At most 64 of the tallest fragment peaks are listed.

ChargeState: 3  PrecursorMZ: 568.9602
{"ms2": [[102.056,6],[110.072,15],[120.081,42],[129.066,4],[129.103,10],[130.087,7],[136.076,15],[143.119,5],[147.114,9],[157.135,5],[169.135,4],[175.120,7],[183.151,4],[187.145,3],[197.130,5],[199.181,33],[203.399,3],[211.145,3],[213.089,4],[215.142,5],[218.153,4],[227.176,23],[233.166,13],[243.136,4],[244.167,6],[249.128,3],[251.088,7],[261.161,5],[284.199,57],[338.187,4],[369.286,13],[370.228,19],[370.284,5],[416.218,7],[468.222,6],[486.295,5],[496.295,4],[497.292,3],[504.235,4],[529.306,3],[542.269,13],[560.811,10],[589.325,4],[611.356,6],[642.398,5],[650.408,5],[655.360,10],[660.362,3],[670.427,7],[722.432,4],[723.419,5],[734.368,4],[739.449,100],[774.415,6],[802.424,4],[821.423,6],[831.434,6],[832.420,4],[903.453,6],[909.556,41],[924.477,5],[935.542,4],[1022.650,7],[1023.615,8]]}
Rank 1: RQQELFENALEEAK
Posterior probability: 99%
Error: +6.4 ppm
Matched intensity: 19%
Backbone bonds with an ion: 8 of 13
Source protein: Processing of GAS1 and ALP protein 2 (PGA2, P53903)
Taxon: Saccharomyces cerevisiae
Measured neutral mass: 1703.859 Da
What each peak is: 102.056 [E immonium] | 120.081 [F immonium] | 129.103 [y(1)-H2O] | 130.087 [y(1)-NH3] | 147.114 [y(1)] | 218.153 [y(2)] | 542.269 [b(4)] | 589.325 [y(5)] | 655.360 [b(5)] | 660.362 [y(6)] | 774.415 [y(7)] | 802.424 [b(6)] | 903.453 [y(8)]

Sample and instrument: Sample: Saccharomyces cerevisiae. Sample conditions: material: mitochondria; genotype: fmp40 deletion; method: Orbitrap Exploris 480, DDA positive mode. The peptides result from digestion with trypsin. Fragmentation method: HCD.